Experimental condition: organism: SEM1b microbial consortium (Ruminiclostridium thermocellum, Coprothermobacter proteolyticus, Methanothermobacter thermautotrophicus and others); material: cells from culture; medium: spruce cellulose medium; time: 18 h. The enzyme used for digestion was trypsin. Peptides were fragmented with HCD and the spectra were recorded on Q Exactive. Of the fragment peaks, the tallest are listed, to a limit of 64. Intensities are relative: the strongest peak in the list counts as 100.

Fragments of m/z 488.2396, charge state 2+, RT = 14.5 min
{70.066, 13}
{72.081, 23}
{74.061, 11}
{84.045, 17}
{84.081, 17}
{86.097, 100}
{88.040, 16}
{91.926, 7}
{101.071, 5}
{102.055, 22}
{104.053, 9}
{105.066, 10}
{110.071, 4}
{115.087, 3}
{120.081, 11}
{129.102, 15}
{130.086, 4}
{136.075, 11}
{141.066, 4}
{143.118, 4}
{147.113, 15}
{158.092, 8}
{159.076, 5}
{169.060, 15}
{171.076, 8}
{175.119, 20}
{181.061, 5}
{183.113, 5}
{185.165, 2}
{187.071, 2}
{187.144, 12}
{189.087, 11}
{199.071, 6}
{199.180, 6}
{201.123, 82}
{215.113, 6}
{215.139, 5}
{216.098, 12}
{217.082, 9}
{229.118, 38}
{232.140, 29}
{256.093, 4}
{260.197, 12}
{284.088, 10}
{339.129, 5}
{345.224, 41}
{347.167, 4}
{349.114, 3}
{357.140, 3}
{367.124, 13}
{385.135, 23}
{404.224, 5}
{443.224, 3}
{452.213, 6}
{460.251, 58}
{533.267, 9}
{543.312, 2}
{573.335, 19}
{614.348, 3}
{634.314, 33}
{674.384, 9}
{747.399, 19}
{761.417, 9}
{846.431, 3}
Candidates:
1) EGDTLDLGR	99%
PTMs: none
Calculated monoisotopic mass: 974.4669 Da
Matched intensity: 51%
Backbone bonds with an ion: 8 of 8
Protein: Anaerobic nitric oxide reductase flavorubredoxin NorV (norV, L7VTC7)
Protein positions: 126-134
Taxon: Thermoclostridium stercorarium
Residues whose order the peaks leave open: none
Fragment annotation:
{70.066, 13} "?"
{72.081, 23} "?"
{74.061, 11} "imm T"
{84.045, 17} "imm E-H2O"
{84.081, 17} "?"
{86.097, 100} "imm L/I"
{88.040, 16} "imm D"
{91.926, 7} "?"
{101.071, 5} "?"
{102.055, 22} "a1"
{104.053, 9} "?"
{105.066, 10} "?"
{110.071, 4} "?"
{115.087, 3} "?"
{120.081, 11} "?"
{129.102, 15} "?"
{130.086, 4} "?"
{136.075, 11} "?"
{141.066, 4} "?"
{143.118, 4} "?"
{147.113, 15} "?"
{158.092, 8} "y1-NH3"
{159.076, 5} "a2"
{169.060, 15} "b2-H2O"
{171.076, 8} "?"
{175.119, 20} "y1"
{181.061, 5} "?"
{183.113, 5} "?"
{185.165, 2} "?"
{187.071, 2} "b2"
{187.144, 12} "internal-TL-CO"
{189.087, 11} "internal-DT-CO"
{199.071, 6} "internal-DT-H2O"
{199.180, 6} "?"
{201.123, 82} "?"
{215.113, 6} "y2-NH3"
{215.139, 5} "internal-TL"
{216.098, 12} "?"
{217.082, 9} "internal-DT"
{229.118, 38} "?"
{232.140, 29} "y2"
{256.093, 4} "?"
{260.197, 12} "?"
{284.088, 10} "b3-H2O"
{339.129, 5} "?"
{345.224, 41} "y3"
{347.167, 4} "?"
{349.114, 3} "?"
{357.140, 3} "?"
{367.124, 13} "?"
{385.135, 23} "b4-H2O"
{404.224, 5} "?"
{443.224, 3} "y4-NH3"
{452.213, 6} "?"
{460.251, 58} "y4"
{533.267, 9} "?"
{543.312, 2} "?"
{573.335, 19} "y5"
{614.348, 3} "?"
{634.314, 33} "?"
{674.384, 9} "y6"
{747.399, 19} "?"
{761.417, 9} "?"
{846.431, 3} "y8"
Looks chimeric with: DLLTEQTR [z=2] - b2 229.118, y3 404.224, y4 533.267, y5 634.314, y6 747.399